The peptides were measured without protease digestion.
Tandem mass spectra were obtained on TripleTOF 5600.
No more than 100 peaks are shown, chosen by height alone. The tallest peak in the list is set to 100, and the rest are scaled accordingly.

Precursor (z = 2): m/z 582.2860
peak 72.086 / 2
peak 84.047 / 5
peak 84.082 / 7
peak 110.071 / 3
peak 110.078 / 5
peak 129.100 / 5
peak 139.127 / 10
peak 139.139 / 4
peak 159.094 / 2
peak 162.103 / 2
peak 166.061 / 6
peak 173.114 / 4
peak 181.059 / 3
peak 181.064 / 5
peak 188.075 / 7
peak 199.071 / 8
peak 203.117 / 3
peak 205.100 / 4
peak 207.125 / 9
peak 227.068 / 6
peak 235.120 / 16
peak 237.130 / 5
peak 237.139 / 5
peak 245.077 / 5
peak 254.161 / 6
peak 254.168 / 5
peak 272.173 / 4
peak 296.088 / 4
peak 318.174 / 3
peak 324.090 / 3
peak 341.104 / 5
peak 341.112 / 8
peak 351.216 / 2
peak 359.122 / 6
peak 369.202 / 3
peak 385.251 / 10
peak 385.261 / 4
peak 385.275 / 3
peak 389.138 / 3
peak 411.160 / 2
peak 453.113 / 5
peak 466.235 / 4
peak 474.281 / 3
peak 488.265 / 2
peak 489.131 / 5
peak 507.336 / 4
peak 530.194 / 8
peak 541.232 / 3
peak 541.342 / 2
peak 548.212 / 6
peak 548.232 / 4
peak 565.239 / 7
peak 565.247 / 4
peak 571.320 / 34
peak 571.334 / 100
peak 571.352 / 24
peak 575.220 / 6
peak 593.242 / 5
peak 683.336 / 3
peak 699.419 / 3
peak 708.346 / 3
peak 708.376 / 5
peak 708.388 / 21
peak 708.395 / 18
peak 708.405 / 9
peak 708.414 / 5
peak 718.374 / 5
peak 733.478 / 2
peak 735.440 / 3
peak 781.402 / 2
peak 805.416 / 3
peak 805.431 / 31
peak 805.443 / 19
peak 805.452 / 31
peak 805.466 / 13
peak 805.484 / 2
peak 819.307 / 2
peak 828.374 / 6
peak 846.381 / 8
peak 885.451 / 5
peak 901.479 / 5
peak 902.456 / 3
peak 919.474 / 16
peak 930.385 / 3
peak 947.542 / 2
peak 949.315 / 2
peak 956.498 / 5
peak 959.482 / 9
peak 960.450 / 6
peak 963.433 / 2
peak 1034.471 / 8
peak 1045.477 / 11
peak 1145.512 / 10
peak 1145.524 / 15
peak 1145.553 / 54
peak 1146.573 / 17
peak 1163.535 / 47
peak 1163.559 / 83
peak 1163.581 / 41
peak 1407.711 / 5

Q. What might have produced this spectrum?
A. EDNPHPRLW
Confidence in the match: 99%

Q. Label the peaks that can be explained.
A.
- 110.071: imm. H
- 159.094: imm. W
- 205.100: y1
- 227.068: b2-H2O
- 245.077: b2
- 341.112: b3-H2O
- 359.122: b3
- 474.281: y3
- 565.239: a5
- 571.334: y4
- 575.220: b5-H2O
- 593.242: b5
- 708.395: y5
- 805.443: y6
- 828.374: b7-H2O
- 846.381: b7
- 902.456: y7-NH3
- 919.474: y7
- 959.482: b8
- 1163.559: precursor

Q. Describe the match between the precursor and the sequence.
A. Against the calculated m/z of 582.2833, the error is +4.7 ppm.